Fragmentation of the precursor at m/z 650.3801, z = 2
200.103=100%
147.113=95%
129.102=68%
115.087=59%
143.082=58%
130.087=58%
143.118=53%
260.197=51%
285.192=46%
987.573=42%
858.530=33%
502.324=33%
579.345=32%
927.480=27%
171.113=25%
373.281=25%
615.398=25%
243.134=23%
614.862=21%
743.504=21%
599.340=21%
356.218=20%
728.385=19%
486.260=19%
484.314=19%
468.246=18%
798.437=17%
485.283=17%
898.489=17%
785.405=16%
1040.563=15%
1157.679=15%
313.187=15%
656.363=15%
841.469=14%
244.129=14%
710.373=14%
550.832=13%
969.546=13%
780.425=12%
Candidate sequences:
  AAGLEDKIELLK (99%)
PTMs: none
Backbone bonds with an ion: 10 of 11
Neutral mass: 1298.746 Da
Fragment ions: 200.103 [b3] | 147.113 [y1] | 129.102 [y1-H2O] | 115.087 [a2] | 143.082 [b2] | 130.087 [y1-NH3] | 143.118 [internal GL-CO] | 260.197 [y2] | 285.192 [a4] | 987.573 [y8] | 858.530 [y7] | 502.324 [y4] | 579.345 [y10(2+)] | 927.480 [b9] | 171.113 [internal GL] | 373.281 [y3] | 243.134 [internal LE] | 614.862 [y11(2+)] | 743.504 [y6] | 356.218 [internal IEL] | 486.260 [internal LEDK] | 484.314 [y4-H2O] | 798.437 [b8] | 485.283 [y8-H2O(2+)] | 1040.563 [b10] | 1157.679 [y10] | 313.187 [b4] | 244.129 [internal DK] | 550.832 [y9(2+)] | 780.425 [b8-H2O]

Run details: Sample details: run type: standard. Dissociation method: HCD. No biological sample was used; the peptides were synthesised.